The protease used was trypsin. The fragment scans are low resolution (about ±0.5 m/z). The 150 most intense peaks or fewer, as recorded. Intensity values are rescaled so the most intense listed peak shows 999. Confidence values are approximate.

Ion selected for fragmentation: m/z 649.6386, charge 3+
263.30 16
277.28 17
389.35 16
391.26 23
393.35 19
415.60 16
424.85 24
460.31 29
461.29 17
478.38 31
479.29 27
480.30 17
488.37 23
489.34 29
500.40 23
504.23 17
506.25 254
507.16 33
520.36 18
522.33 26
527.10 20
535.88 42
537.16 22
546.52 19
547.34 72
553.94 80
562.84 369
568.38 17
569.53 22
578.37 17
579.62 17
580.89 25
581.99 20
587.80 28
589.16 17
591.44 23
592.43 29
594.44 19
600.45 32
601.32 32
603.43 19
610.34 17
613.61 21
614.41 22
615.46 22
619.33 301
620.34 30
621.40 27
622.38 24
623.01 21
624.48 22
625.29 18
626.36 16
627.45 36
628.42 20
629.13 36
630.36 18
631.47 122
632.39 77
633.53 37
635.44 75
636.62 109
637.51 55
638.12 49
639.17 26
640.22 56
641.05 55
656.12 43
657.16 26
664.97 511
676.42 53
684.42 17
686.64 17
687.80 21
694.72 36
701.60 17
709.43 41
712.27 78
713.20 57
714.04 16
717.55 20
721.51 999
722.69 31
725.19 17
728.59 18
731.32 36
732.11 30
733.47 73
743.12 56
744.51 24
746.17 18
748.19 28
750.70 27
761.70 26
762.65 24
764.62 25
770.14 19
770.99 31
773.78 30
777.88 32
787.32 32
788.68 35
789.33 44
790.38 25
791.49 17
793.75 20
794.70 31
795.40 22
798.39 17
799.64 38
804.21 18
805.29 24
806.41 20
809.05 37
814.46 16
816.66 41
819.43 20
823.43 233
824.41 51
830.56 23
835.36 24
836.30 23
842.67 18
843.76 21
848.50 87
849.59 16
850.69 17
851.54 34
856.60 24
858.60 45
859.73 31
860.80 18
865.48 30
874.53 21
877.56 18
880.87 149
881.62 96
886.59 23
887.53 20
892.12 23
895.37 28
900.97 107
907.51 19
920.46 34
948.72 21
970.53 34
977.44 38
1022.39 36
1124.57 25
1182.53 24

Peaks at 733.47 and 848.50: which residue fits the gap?
They sit 115.03 apart, and that matches aspartate (D) (residue mass 115.03).

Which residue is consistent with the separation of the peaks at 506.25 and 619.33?
The separation is 113.08, consistent with leucine or isoleucine (L/I) at residue mass 113.08.

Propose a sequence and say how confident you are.
ADYGVIGFFEDGESELAK
ID confidence: 99%

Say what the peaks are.
  460.31 y4
  547.34 y5
  733.47 y7
  848.50 y8
  977.44 y9
  1124.57 y10
  562.84 y10^2+
  664.97 y12^2+
  721.51 y13^2+
  880.87 y16^2+
  506.25 b5
  619.33 b6
  823.43 b8
  970.53 b9
  900.97 b17^2+
  553.94 y10-H2O^2+
  636.62 y11^2+ or b12^2+
  507.16 b5 13C
  620.34 b6 13C
  824.41 b8 13C
  849.59 y8 13C

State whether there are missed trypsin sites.
The peptide contains none.

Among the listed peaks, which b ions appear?
b5, b6, b8, b9 and b17.

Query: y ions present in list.
y4, y5, y7, y8, y9, y10, y12, y13 and y16.